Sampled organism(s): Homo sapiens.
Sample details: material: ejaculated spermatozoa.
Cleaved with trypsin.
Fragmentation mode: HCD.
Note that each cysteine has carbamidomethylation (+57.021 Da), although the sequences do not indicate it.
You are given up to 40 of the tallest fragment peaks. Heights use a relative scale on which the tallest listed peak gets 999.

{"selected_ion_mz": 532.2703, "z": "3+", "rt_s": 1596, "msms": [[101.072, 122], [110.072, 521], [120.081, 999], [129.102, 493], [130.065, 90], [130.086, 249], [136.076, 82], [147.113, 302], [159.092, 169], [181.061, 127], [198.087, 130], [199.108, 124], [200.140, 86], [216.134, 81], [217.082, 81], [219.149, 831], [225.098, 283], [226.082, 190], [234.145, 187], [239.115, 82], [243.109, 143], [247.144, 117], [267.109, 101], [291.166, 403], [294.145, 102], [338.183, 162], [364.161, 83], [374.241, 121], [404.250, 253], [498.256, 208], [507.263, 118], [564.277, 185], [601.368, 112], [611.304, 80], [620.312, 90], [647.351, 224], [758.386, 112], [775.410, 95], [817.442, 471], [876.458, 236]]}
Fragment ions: 147.113 is y1; 234.145 is y2; 291.166 is y3; 404.250 is y4; 647.351 is y6; 775.410 is y7; 876.458 is y8; 507.263 is y9^2+; 620.312 is y11^2+; 243.109 is b2; 129.102 is y1-18; 130.086 is y1-17; 216.134 is y2-18; 758.386 is y7-17; 498.256 is y9-18^2+; 611.304 is y11-18^2+; 225.098 is b2-18; 226.082 is b2-17; 338.183 is b3-18; 564.277 is b5-18; 101.072 is a1; 239.115 is HT internal; 267.109 is EH internal; 364.161 is PEH internal; 110.072 is Imm-H; 159.092 is Imm-W
Leading candidate: QNLPEHTQGWLGSK
Chance of being right: 99%
Next best: n/a
Modified residues: none | Molecular formula: C70H107N21O22 | Theoretical neutral mass: 1593.7900 Da | Bond coverage: 10 of 13 | Precursor neutral mass: 1593.789 Da